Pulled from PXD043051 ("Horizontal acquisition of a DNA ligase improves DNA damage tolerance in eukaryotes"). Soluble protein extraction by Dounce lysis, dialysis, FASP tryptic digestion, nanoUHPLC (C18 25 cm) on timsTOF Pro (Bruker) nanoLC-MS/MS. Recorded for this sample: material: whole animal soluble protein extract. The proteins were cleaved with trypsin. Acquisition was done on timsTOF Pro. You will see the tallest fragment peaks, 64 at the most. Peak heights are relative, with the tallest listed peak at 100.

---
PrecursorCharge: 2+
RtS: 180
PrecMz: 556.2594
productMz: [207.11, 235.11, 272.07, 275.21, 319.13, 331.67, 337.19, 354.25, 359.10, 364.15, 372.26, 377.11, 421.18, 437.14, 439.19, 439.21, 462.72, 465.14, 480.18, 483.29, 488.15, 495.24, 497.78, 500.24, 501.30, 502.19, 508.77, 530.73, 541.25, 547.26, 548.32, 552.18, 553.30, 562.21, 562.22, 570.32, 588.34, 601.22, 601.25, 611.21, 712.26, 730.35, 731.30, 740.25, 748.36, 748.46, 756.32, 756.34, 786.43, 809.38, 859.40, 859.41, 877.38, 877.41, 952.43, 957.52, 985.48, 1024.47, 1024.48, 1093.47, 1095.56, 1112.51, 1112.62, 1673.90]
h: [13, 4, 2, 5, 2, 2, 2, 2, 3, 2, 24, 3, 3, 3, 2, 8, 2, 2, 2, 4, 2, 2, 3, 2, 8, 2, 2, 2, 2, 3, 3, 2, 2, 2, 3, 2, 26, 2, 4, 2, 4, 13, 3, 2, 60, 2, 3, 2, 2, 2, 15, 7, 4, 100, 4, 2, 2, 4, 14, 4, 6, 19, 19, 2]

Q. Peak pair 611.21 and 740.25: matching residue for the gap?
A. The difference is 129.04, which corresponds to glutamate (E), residue mass 129.04.

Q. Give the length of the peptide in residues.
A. Residue count: 9.

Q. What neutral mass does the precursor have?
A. 1110.504 Da, where the mass equals 2 times (m/z − 1.00728).

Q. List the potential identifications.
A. SFEC(cam)SEPKK
Match probability: 99%

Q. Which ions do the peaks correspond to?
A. 275.21 is y2 | 372.26 is y3 | 501.30 is y4 | 588.34 is y5 | 748.36 is y6 | 877.41 is y7 | 439.21 is y7^2 | 1024.48 is y8 | 364.15 is b3 | 611.21 is b5 | 740.25 is b6 | 354.25 is y3-H2O | 483.29 is y4-H2O | 570.32 is y5-H2O | 730.35 is y6-H2O | 859.40 is y7-H2O | 207.11 is a2 | 712.26 is a6 | 547.26 is precursor-H2O^2 | 359.10 is internal EC(cam)S-H2O | 377.11 is internal EC(cam)S

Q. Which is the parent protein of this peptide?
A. RNA helicase (EDS130_LOCUS10683, A0A813Q3J5, Adineta ricciae), residues 527 to 535 (not unique: other genes encoding it, 7).

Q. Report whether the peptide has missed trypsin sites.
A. 1, namely after K8.

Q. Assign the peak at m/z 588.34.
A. What appears at m/z 588.34 is y5, namely the last 5 residues (SEPKK), charge 1+.